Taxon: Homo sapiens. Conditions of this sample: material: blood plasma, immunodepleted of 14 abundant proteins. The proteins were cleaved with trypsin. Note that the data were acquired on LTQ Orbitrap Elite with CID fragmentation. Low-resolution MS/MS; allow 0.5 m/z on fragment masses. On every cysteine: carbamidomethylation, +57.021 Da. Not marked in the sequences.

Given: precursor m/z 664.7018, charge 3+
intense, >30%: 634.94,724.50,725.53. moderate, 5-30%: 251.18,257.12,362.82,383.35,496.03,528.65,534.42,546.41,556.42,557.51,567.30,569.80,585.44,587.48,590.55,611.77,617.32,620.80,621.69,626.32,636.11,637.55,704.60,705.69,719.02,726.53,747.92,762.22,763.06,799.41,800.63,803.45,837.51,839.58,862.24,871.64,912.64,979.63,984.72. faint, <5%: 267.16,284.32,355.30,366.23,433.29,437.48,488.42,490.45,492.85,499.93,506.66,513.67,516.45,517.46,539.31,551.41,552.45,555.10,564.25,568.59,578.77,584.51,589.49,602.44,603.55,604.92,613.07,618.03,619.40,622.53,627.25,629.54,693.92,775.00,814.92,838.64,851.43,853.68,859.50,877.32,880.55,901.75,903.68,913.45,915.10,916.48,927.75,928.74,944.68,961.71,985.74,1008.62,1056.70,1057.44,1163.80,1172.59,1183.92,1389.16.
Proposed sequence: unassigned
Measured neutral mass: 1991.084 Da